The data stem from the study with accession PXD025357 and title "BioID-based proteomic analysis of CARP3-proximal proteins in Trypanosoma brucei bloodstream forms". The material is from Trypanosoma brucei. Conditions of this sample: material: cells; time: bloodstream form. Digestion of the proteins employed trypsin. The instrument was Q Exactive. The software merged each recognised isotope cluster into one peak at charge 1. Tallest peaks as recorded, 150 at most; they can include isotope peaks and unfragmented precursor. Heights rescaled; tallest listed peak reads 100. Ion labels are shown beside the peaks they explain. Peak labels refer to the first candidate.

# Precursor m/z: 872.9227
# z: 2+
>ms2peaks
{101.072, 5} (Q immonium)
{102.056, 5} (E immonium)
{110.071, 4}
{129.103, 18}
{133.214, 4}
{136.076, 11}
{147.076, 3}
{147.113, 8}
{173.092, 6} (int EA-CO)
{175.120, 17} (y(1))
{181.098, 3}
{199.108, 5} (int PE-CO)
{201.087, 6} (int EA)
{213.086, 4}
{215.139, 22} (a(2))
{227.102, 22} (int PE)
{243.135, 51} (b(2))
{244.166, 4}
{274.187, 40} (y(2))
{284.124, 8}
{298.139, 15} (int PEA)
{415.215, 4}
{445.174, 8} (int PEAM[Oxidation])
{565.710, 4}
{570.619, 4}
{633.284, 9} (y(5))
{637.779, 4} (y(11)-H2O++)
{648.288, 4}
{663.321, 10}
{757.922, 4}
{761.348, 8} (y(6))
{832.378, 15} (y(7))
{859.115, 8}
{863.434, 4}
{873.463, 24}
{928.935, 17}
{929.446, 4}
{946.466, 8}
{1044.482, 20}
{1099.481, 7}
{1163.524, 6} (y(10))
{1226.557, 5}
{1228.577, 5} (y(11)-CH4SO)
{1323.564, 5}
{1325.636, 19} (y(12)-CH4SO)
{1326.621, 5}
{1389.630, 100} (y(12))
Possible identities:
- LEIPEAM[Oxidation]LAQDEDVR: 99%
Modifications: oxidation on M7 | Chemical formula: C73H121N19O28S | Error: -2.3 ppm | Matched intensity: 65% | Cleavages seen: 8 of 14 | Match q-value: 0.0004 | From protein: C2H2-type domain-containing protein (Tb10.70.5020, Q38BY1) | Taxon: Trypanosoma brucei | Measured neutral mass: 1743.831 Da | Residues the ladder does not order: L1-E2, P4-E5, A6-L8, D11-D13